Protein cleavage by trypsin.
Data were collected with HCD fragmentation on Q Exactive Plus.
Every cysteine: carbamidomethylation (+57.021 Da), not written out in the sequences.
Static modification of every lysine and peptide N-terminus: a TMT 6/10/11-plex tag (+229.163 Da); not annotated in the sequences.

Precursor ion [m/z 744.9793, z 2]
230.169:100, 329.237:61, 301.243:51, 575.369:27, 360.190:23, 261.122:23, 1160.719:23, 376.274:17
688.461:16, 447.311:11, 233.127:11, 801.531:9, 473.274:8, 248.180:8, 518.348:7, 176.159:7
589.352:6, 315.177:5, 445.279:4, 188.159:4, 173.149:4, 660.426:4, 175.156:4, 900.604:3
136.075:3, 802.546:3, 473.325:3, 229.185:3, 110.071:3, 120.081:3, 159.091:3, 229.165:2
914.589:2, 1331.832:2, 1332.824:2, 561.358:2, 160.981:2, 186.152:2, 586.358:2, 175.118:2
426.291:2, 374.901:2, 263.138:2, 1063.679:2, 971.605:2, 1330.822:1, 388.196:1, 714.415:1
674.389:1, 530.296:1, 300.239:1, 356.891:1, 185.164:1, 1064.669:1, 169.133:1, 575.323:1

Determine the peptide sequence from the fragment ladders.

Converting the precursor at m/z 744.9793 (2+) to neutral mass gives 1487.944 Da.

We read the y series from the C-terminus, starting from water plus a proton (19.018):
y1 376.274: +357.256 = K(+229.16)
y2 447.311: +71.037 = A
y3 518.348: +71.037 = A
y4 575.369: +57.021 = G
y6 801.531: +226.162 = possibly L/I + L/I
y7 900.604: +99.073 = V
y9 1160.719: +260.115 = maybe L/I + M(+15.99), or P + Y; order not shown
What remains between the final y ion and the whole peptide (MH+)? 328.23 = V with the terminal +229.16

b series, N-terminal end first, starting from the mass of a proton (1.007):
b1 329.237: +328.230 = V with the terminal +229.16
b2 426.291: +97.054 = P
b3 589.352: +163.061 = Y
b? 914.589: +325.237 = a gap of unknown composition
b? 971.605: +57.016 = G
Remainder from the last b ion to MH+ minus water: 499.34 = a gap of unknown composition

Result: VPYV(226.162 Da)GAAK, incomplete where a mass is shown.

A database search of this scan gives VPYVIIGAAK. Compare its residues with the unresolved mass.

Gap 226.162 -> II (226.168)
Whole peptide: calculated 1487.948 Da, measured 1487.944.

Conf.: confident, 99%
Identified fragments: 136.075 immonium Y; 230.169 intact tag; 233.127 int. PY-CO; 261.122 int. PY; 263.138 int. YV; 301.243 a1; 329.237 b1; 360.190 int. PYV; 376.274 y1; 426.291 b2; 447.311 y2; 473.274 int. PYVI; 518.348 y3; 561.358 a3; 575.369 y4; 586.358 int. PYVII; 589.352 b3; 801.531 y6; 900.604 y7; 914.589 b6; 971.605 b7; 1160.719 y9